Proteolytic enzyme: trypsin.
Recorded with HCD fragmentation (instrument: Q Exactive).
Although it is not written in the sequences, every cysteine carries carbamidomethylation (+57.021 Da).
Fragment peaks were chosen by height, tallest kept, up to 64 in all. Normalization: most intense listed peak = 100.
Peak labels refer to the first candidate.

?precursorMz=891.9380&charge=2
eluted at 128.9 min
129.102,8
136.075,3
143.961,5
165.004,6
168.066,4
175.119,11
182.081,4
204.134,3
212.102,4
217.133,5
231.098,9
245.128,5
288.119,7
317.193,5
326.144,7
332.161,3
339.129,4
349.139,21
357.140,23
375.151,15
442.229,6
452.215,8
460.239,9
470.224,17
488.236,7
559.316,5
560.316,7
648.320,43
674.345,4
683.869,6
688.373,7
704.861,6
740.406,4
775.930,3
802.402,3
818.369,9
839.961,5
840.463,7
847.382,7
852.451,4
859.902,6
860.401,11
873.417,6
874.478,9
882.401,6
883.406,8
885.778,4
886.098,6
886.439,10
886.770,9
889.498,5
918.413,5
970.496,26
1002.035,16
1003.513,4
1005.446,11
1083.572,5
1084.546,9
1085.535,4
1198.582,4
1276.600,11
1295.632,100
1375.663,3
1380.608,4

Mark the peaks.
175.119 is y1, 212.102 is PN internal, 231.098 is b2, 288.119 is b3, 317.193 is y3, 326.144 is PNN internal, 357.140 is b4-H2O, 375.151 is b4, 460.239 is a5, 470.224 is b5-H2O, 488.236 is b5, 559.316 is y5, 648.320 is y12++, 674.345 is y6, 704.861 is y13++, 802.402 is y7, 970.496 is y9, 1084.546 is y10, 1198.582 is y11, 1295.632 is y12

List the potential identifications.
TEGSIPNNPAQDLEAAR (very high)

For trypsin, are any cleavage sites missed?
Missed sites: 0.

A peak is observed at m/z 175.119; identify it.
m/z 175.119: y1, the last residue (R), charge 1+.